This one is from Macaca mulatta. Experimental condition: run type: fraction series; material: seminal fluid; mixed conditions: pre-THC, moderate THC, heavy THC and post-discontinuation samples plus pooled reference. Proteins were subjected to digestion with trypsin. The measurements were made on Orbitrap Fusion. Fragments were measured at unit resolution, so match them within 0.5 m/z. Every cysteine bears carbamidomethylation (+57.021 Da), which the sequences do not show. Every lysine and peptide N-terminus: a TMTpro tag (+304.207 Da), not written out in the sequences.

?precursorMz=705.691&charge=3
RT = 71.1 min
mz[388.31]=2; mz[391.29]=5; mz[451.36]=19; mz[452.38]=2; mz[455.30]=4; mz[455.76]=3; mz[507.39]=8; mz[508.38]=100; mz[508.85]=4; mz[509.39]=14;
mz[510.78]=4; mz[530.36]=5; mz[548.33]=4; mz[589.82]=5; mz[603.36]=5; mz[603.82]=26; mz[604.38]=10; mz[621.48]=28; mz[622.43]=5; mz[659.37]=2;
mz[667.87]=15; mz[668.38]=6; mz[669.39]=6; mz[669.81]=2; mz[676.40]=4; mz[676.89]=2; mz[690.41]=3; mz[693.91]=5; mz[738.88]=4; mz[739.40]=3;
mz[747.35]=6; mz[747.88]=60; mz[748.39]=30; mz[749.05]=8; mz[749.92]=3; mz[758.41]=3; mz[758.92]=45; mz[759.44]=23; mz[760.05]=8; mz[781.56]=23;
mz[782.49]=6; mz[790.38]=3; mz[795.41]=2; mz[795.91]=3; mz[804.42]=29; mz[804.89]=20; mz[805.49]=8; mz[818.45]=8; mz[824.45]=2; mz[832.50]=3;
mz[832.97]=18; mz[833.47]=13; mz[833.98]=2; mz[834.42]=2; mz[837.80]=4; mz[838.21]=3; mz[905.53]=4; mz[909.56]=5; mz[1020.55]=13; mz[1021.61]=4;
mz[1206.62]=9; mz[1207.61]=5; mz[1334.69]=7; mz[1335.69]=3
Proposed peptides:
1. PQCQSDWQCLGK (prob. 99%)
Modified residues: only the fixed ones
Explained intensity: 61%
Bond coverage: 10 of 11
Stretches of unproven order: P1-Q2
Interpreted peaks: y4++ (391.29); y1+ (451.36); y1+ M+1 (452.38); y5++ (455.30); y2+ (508.38); b6++ (510.78); b2+ (530.36); y6++ (548.33); b7++ (603.82); y3+ (621.48); y3+ M+1 (622.43); b8++ (667.87); b3+ (690.41); b9-H2O++ (738.88); b9++ (747.88); y4+ (781.56); y4+ M+1 (782.49); b10-H2O++ (795.41); b10++ (804.42); b4+ (818.45); b11++ (832.97); b5+ (905.53); y5+ (909.56); b6+ (1020.55); b6+ M+1 (1021.61); b7+ (1206.62); b7+ M+1 (1207.61); b8+ (1334.69); b8+ M+1 (1335.69)